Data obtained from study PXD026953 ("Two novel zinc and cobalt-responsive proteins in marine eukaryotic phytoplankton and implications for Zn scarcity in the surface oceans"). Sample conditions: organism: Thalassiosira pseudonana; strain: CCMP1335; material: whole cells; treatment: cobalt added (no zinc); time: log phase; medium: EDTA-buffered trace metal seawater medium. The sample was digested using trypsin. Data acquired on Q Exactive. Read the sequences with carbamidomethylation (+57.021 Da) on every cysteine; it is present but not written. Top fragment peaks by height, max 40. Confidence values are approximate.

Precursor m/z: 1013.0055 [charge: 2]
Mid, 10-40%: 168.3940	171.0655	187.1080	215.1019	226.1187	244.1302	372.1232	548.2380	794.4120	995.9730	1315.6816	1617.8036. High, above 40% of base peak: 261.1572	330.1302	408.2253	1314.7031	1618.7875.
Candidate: DVDFAYPTRPDNLIFNK
Estimated confidence: 90%
PTMs: none | Formula: C93H137N23O28 | Calculated mass: 2024.0003 Da | Precursor error: -1.9 ppm | Share of listed intensity explained: 66% | Cleavages seen: 6 of 16 | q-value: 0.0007 | Protein: ABC transporter (THAPSDRAFT_22016, B8BWG8) | Precursor neutral mass: 2023.996 Da | Residues the ladder does not order: D1-V2, F4-A5, P7-I14, N16-K17
Peak identities: {"a(2)": 187.1080, "b(2)": 215.1019, "y(2)-NH3": 244.1302, "y(2)": 261.1572, "b(3)": 330.1302, "y(3)": 408.2253, "b(5)": 548.2380, "y(11)": 1314.7031, "b(14)": 1617.8036}